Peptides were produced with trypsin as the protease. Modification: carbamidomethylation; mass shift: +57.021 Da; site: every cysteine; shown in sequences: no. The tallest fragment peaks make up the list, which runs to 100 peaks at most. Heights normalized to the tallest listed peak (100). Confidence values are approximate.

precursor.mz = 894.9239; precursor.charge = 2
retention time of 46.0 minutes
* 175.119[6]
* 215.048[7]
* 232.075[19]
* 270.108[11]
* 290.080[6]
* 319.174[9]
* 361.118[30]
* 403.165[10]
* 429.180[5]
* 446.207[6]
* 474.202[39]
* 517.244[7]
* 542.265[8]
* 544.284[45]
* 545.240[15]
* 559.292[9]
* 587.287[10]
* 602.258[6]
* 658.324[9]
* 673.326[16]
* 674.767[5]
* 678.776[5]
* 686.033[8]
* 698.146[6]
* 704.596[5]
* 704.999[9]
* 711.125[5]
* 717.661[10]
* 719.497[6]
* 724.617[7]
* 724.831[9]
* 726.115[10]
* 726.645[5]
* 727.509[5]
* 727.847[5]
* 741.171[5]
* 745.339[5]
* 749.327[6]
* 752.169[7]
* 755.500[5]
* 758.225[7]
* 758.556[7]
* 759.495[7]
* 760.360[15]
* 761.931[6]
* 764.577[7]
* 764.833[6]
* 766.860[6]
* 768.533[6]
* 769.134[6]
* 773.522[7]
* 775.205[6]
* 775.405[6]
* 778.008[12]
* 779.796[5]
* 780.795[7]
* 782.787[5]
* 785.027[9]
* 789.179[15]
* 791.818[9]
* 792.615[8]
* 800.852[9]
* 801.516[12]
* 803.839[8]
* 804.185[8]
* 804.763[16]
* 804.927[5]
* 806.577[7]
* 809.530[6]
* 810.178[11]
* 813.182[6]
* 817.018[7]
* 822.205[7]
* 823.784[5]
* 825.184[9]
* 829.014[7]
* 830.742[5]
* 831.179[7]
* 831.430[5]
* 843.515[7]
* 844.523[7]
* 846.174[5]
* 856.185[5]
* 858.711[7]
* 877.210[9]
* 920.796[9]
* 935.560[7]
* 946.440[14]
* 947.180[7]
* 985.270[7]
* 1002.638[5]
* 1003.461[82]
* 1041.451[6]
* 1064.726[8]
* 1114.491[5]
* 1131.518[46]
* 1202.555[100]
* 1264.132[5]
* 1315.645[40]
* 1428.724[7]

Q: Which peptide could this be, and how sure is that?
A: ACELIAQGWSEPQGSR - 0.99

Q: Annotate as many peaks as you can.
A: 1202.555 [y11]; 1003.461 [y9]; 1131.518 [y10]; 544.284 [y5]; 1315.645 [y12]; 474.202 [b4]; 361.118 [b3]; 232.075 [b2]; 673.326 [y6]; 760.360 [y7]; 946.440 [y8]; 403.165 [internal CEL]; 587.287 [b5]; 319.174 [y3]; 559.292 [a5]; 658.324 [b6]; 1428.724 [y13]; 290.080 [internal CE]; 175.119 [y1]; 446.207 [a4]; 1114.491 [y10-NH3]

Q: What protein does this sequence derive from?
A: Aminotransferase, class V superfamily protein (TGME49_300120, S8G1L7), residues 451 to 466.